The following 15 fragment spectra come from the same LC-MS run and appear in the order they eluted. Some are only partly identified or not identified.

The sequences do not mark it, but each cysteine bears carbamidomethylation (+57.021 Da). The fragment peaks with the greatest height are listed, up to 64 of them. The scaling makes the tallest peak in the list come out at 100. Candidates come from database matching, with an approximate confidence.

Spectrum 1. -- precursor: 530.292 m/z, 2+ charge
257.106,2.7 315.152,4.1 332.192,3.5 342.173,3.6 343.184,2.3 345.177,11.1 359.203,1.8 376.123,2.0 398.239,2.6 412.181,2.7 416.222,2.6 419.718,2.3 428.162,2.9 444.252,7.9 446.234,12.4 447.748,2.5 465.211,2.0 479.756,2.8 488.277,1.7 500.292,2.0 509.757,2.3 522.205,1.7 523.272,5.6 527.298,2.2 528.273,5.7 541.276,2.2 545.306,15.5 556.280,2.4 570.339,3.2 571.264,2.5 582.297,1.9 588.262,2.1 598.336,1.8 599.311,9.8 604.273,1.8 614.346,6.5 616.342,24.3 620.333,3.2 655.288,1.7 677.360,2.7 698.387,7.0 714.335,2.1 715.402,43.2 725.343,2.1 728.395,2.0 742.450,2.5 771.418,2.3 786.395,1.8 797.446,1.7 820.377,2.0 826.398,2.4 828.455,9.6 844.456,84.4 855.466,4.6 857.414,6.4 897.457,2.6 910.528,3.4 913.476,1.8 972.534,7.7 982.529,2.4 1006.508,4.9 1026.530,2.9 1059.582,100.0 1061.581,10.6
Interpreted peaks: 1059.582 is precursor, 844.456 is y8, 715.402 is y7, 616.342 is y6, 545.306 is y5, 446.234 is y4, 345.177 is b3, 599.311 is y6-17, 444.252 is b4, 972.534 is y9, 698.387 is y7-17, 614.346 is b6, 528.273 is y5-17, 332.192 is y3, 728.395 is b7, 913.476 is b9
Sequences that fit:
1) SKEVAVNGQK: 0.99

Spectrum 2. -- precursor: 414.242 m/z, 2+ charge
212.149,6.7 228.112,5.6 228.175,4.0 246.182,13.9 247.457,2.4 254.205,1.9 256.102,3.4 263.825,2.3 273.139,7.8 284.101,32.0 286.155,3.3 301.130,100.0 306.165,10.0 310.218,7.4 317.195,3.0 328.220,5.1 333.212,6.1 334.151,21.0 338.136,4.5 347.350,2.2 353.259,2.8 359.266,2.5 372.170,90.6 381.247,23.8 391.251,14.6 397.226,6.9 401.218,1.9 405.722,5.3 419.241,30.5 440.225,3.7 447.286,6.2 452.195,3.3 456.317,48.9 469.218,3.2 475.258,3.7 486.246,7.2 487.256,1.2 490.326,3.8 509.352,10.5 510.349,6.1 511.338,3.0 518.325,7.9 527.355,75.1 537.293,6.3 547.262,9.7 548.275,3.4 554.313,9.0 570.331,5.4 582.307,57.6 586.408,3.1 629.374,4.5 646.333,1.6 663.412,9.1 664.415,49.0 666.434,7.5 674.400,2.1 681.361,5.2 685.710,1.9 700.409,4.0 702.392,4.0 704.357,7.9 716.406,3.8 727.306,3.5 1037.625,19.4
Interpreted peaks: 301.130 is b2, 372.170 is b3, 527.355 is y5, 582.307 is b5, 664.415 is y6, 456.317 is y4, 419.241 is internal-HAPI, 381.247 is internal-APIV, 246.182 is y2, 554.313 is a5, 273.139 is a2, 405.722 is precursor-17^2, 681.361 is b6, 469.218 is b4, 359.266 is y3
Sequences that fit:
1) YHAPIVK: 0.99

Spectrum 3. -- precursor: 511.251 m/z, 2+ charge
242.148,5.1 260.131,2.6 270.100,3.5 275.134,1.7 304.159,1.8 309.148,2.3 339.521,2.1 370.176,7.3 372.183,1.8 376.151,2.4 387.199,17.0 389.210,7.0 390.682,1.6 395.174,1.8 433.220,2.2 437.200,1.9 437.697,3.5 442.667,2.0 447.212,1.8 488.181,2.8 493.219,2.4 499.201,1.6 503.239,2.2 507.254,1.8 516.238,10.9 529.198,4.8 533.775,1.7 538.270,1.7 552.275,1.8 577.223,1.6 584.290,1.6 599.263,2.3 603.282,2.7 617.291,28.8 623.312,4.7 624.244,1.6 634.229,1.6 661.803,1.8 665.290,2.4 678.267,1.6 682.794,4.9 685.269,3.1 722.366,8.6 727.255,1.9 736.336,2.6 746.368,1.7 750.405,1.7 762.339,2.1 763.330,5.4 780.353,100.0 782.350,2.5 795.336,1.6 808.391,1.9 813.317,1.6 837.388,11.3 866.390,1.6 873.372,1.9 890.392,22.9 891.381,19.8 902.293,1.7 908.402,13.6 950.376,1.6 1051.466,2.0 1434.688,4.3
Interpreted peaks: 780.353 is y6, 617.291 is y5, 890.392 is y7-18, 891.381 is y7-17, 387.199 is y3, 908.402 is y7, 516.238 is y4, 370.176 is y3-17, 763.330 is y6-17, 242.148 is b2, 309.148 is y5^2, 762.339 is y6-18, 390.682 is y6^2
Sequences that fit:
1) IQYTEPDR: 0.99

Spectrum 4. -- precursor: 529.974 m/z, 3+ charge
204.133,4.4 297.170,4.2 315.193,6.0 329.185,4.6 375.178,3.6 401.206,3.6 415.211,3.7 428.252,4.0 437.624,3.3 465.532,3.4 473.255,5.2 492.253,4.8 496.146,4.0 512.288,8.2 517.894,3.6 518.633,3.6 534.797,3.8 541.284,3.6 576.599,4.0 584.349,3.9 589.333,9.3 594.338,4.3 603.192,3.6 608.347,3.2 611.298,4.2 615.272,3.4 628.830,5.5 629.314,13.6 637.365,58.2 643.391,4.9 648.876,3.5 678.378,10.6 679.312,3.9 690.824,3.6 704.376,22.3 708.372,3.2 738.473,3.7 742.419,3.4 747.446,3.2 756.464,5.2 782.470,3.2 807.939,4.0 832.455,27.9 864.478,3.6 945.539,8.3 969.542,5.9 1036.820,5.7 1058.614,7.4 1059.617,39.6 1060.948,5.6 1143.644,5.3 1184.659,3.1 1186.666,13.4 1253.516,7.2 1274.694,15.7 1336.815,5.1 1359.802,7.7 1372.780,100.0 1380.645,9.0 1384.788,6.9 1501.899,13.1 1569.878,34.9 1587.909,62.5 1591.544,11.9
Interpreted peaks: 1372.780 is y13, 1587.909 is precursor, 637.365 is y12^2, 832.455 is y8, 1186.666 is y11, 678.378 is y13-17^2, 589.333 is y6, 945.539 is y9, 512.288 is b5-18, 1058.614 is y10, 1384.788 is b13, 756.464 is b7, 329.185 is internal-SQI, 204.133 is y2, 428.252 is internal-VSQI, 742.419 is y14-17^2, 1184.659 is b11
Sequences that fit:
1) SKVSQILKDQGVTGK: 0.99

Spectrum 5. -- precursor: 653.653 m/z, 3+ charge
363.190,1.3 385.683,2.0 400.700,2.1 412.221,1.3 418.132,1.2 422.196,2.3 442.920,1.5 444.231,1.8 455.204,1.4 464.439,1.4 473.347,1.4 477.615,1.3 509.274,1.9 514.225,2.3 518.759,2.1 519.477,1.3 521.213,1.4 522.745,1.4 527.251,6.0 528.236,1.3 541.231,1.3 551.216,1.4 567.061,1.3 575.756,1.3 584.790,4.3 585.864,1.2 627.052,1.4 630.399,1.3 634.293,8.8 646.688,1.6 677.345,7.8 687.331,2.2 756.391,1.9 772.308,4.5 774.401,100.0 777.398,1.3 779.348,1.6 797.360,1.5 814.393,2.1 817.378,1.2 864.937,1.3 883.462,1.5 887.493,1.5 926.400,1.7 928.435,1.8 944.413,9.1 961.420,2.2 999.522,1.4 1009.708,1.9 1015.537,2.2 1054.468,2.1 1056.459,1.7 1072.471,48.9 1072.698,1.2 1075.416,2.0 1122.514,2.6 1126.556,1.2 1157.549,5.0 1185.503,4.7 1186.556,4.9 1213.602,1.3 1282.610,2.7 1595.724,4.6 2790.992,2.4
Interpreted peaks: 774.401 is y7, 1072.471 is b9, 944.413 is b8, 634.293 is b6-18, 677.345 is y6, 527.251 is internal-PSNLD, 1282.610 is b11, 1015.537 is y9, 1054.468 is b9-18, 756.391 is y7-18, 926.400 is b8-18, 797.360 is b7-18, 887.493 is y8, 521.213 is b5-18, 412.221 is internal-IPSN, 363.190 is y3, 864.937 is y15^2, 1126.556 is y10-18
Sequences that fit:
1) ETGNHIYEQIPSNLDTK: 0.90

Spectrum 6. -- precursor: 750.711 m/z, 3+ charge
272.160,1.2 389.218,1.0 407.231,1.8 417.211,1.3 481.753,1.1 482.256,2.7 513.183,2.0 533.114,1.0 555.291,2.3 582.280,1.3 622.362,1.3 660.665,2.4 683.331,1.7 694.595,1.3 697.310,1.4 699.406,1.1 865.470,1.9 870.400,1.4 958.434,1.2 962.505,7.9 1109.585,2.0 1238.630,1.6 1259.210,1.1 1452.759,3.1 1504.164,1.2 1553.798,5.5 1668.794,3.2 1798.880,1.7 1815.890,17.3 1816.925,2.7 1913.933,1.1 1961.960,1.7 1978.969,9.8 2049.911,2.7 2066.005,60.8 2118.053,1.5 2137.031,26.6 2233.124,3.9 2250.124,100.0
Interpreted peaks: 2250.124 is precursor, 2066.005 is y17, 2137.031 is y18, 1815.890 is y15, 1978.969 is y16, 962.505 is y8, 1553.798 is y13, 1452.759 is y12, 555.291 is y9^2, 1109.585 is y9, 1798.880 is y15-17, 1961.960 is y16-17, 697.310 is b6, 417.211 is b4-18, 622.362 is y5, 272.160 is b3, 481.753 is y8^2
Sequences that fit:
1) LASYFDTSKQFPNEYKGVR: 0.50
2) IASYFDTSKQFPNEYKGVR: 0.50
Leucine and isoleucine cannot be told apart here.

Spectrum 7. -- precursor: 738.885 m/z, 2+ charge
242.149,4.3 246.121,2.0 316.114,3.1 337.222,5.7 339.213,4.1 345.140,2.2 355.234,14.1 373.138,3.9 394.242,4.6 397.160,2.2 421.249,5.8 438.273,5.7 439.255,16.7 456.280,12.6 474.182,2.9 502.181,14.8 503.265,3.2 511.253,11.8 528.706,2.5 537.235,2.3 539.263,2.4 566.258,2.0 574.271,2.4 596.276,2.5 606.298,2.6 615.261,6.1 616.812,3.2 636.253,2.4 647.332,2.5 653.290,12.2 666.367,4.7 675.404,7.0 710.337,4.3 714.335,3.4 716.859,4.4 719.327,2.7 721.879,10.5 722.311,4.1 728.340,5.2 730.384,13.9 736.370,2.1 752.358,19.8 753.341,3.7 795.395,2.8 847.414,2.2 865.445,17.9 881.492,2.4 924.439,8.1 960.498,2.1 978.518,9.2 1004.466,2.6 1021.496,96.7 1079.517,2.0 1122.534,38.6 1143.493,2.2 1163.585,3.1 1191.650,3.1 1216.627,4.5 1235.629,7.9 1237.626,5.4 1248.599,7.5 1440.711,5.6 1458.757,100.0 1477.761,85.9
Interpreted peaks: 1021.496 is y8, 1122.534 is y9, 439.255 is b4-17, 355.234 is b3, 730.384 is precursor-17^2, 456.280 is b4, 511.253 is y8^2, 924.439 is y7, 1235.629 is y10, 337.222 is b3-18, 438.273 is b4-18, 666.367 is y5, 242.149 is b2, 795.395 is y6, 1004.466 is y8-17
Sequences that fit:
1) QLLTPEEYQVTR: 0.99

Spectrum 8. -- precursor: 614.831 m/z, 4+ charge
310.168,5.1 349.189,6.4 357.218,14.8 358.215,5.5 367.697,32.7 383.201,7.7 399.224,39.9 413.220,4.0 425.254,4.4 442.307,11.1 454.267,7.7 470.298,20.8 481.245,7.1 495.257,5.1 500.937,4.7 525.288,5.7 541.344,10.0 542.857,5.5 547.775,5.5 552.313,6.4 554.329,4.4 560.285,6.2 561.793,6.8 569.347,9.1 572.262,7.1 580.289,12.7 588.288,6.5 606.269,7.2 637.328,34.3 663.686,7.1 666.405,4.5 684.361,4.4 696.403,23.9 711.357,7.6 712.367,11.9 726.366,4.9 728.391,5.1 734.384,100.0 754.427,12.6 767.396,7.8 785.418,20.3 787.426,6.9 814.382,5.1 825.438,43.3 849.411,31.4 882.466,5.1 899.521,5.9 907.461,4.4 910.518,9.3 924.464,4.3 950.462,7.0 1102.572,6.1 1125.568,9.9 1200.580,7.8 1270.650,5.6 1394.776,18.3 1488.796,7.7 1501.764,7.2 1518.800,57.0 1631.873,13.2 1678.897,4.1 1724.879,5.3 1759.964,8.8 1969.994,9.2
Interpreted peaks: 734.384 is y7, 1518.800 is y15, 825.438 is b7, 637.328 is y6, 367.697 is y7^2, 849.411 is y8, 696.403 is b6, 470.298 is b4, 357.218 is b3, 1631.873 is y16, 580.289 is y11-18^2, 442.307 is a4, 1969.994 is y19-17, 1501.764 is y15-17, 481.245 is y4, 950.462 is y9, 349.189 is y3-18, 413.220 is b7^2
Sequences that fit:
1) VKEIPEELGGKVNLTDPGVNGYK: 0.90

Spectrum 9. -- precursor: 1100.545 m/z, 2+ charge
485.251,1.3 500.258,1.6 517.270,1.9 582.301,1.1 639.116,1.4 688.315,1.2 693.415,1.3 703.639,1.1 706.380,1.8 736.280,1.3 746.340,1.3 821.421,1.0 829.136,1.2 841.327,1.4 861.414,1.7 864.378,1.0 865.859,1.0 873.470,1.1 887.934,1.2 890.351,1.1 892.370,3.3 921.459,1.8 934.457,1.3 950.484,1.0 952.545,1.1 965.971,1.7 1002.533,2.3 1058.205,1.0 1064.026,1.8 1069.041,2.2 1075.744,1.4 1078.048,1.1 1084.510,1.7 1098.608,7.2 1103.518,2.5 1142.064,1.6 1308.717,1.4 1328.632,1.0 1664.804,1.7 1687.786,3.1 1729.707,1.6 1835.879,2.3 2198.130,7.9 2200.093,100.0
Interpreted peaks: 2200.093 is precursor, 1098.608 is y12, 892.370 is b9, 517.270 is y5, 1084.510 is b11-18, 965.971 is y20^2, 1308.717 is y14, 688.315 is b7, 873.470 is y9, 864.378 is a9
Sequences that fit:
1) GVITDSDGM(ox)PLPGASVAVQGGQK: 0.90

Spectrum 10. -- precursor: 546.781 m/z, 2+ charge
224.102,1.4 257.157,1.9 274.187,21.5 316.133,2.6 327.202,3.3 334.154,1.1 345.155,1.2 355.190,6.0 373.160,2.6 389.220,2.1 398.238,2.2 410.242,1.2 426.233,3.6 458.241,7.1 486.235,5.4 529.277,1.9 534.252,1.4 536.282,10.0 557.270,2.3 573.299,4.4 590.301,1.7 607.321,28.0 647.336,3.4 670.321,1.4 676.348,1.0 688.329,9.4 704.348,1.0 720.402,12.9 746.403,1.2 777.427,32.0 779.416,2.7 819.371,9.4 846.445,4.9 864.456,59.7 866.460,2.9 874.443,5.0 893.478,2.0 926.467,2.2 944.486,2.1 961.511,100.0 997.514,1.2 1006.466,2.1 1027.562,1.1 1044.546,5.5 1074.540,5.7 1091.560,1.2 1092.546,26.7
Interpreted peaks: 961.511 is y9, 864.456 is y8, 777.427 is y7, 607.321 is y5, 1092.546 is precursor, 274.187 is y2, 720.402 is y6, 536.282 is y4, 819.371 is b8, 458.241 is a5, 486.235 is b5, 846.445 is y8-18, 426.233 is internal-PSGLA, 316.133 is b3, 373.160 is b4, 557.270 is b6, 944.486 is y9-17, 389.220 is y3, 529.277 is a6, 257.157 is y2-17, 590.301 is y5-17, 704.348 is b7, 676.348 is a7
Sequences that fit:
1) MPSGLAFDVR: 0.99
Probably mixed in: SLFVLGESNK, charge 2, m/z 547.30; its peaks: 534.252 is y5, 647.336 is y6, 746.403 is y7, 893.478 is y8

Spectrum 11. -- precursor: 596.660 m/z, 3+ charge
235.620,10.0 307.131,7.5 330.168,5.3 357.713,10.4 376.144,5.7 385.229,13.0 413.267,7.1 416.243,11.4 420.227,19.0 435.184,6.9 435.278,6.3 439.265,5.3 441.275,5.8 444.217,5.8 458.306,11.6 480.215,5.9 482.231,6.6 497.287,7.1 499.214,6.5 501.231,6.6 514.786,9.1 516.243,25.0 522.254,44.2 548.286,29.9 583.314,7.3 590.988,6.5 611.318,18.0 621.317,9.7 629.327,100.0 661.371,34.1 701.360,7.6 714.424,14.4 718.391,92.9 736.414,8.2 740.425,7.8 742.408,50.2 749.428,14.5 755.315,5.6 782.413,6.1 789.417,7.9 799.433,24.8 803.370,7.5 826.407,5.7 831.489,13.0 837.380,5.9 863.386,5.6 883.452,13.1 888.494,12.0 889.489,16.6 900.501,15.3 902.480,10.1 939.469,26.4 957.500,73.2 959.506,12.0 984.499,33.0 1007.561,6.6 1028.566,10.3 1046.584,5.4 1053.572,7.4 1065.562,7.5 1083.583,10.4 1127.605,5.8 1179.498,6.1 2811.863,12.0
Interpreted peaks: 629.327 is b6, 718.391 is y6, 957.500 is b10, 742.408 is b7, 661.371 is y5, 548.286 is y4, 516.243 is b5, 799.433 is b8, 420.227 is y3, 611.318 is b6-18, 883.452 is b9-17, 888.494 is y8, 416.243 is y7^2, 1028.566 is y10-18, 514.786 is y10-18^2, 701.360 is y6-17, 1053.572 is b11-17, 590.988 is precursor-17^3, 499.214 is b5-17, 782.413 is b8-17, 1127.605 is b12, 330.168 is internal-SEI
Sequences that fit:
1) KGNSEIIGTGLGLQLCK: 0.99

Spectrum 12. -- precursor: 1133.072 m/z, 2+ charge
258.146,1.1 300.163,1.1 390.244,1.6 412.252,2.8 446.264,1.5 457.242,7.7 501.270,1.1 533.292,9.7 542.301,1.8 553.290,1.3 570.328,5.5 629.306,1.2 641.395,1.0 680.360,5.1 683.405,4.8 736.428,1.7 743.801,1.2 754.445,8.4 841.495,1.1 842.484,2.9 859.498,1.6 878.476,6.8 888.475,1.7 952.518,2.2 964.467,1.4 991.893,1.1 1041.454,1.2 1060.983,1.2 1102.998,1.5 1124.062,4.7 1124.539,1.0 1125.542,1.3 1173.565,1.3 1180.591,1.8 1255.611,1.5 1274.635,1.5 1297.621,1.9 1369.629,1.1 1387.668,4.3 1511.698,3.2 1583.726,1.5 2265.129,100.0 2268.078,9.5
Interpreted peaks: 2265.129 is precursor, 533.292 is y5, 754.445 is b9, 457.242 is b6, 878.476 is y8, 570.328 is b7, 680.360 is y6, 683.405 is b8, 1124.062 is precursor-18^2, 1387.668 is b15, 1511.698 is y14, 952.518 is b11-18, 1180.591 is y11, 736.428 is b9-18, 1255.611 is b14-18, 446.264 is y4, 258.146 is y2-18, 1124.539 is precursor-17^2
Sequences that fit:
1) AGASAVILASEDSTNPTFSGIEK: 0.90

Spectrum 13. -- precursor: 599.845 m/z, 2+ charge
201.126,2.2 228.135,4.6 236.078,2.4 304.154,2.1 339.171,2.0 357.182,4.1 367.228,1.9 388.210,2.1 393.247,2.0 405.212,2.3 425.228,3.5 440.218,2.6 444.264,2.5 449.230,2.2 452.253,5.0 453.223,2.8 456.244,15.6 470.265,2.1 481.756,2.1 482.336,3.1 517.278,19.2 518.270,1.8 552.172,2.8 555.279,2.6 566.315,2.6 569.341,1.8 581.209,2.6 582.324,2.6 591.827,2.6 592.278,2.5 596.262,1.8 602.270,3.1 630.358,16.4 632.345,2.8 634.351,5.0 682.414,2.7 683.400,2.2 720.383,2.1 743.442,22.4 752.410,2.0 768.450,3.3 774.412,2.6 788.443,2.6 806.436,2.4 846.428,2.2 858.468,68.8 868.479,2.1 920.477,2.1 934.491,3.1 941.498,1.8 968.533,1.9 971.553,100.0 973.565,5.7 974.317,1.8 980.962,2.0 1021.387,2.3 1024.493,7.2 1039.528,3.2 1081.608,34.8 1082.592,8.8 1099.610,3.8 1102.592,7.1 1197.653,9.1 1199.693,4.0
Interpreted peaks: 971.553 is y8, 858.468 is y7, 1081.608 is y9-18, 743.442 is y6, 517.278 is y4, 630.358 is y5, 456.244 is b4, 1082.592 is y9-17, 228.135 is b2, 1099.610 is y9, 682.414 is b6, 470.265 is internal-QIDL
Sequences that fit:
1) VQIDLLNVER: 0.99

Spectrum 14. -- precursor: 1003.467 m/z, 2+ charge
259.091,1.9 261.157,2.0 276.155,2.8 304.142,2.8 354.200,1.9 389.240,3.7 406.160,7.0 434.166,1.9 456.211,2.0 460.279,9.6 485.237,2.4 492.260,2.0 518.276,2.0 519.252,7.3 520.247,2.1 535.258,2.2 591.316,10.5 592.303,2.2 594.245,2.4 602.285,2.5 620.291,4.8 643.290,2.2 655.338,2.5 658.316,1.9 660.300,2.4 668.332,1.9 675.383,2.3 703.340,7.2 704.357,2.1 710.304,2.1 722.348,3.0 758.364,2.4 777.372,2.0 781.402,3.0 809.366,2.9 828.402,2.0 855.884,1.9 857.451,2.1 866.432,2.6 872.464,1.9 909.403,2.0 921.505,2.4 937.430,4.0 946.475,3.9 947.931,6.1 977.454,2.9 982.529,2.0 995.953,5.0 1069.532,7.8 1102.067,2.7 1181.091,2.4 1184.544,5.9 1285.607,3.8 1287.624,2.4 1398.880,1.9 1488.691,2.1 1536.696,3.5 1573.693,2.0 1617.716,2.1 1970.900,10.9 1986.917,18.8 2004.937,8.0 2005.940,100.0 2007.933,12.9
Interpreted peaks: 2005.940 is precursor, 591.316 is y5, 460.279 is y4, 1069.532 is y9, 519.252 is b4, 703.340 is b6-18, 406.160 is internal-FEE, 1184.544 is y10, 620.291 is b5, 937.430 is b8, 1285.607 is y11, 389.240 is y3, 276.155 is y2, 602.285 is b5-18, 643.290 is y11^2, 535.258 is y9^2, 1617.716 is b14, 261.157 is b2
Sequences that fit:
1) LFEETTTDSDYLMAIEK: 0.99

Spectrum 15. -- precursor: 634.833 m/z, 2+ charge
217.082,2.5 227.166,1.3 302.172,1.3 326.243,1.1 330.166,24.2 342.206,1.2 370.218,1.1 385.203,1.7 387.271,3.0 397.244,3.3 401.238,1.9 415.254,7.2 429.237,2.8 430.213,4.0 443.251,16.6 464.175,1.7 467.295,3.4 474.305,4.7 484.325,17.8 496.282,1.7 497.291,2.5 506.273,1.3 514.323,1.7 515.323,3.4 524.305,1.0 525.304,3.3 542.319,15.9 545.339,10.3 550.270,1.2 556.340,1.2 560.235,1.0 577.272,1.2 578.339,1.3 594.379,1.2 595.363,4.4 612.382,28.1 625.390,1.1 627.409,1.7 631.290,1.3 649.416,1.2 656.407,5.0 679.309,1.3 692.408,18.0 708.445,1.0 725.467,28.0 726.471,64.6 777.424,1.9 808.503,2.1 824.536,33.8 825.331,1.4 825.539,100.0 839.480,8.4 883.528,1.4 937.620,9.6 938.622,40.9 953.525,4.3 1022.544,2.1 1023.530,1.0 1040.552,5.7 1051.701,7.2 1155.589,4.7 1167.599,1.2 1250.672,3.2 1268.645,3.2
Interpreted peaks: 692.408 is y6, 545.339 is y5, 839.480 is y7, 1040.552 is y9, 1155.589 is y10, 474.305 is y4, 953.525 is y8, 387.271 is y3, 1022.544 is y9-18, 577.272 is b5, 1023.530 is y9-17, 560.235 is b5-17
Sequences that fit:
1) IDSNFFASVIR: 0.90
Probably mixed in: TDLIVIQPLVR, charge 2, m/z 633.89; its peaks: 217.082 is b2, 330.166 is b3, 443.251 is b4, 484.325 is y4, 542.319 is b5, 612.382 is y5, 725.467 is y6, 824.536 is y7, 937.620 is y8

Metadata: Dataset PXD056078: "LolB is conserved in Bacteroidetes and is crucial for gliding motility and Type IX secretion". The material is from Flavobacterium johnsoniae. The digesting enzyme was trypsin. Data were collected on timsTOF Pro.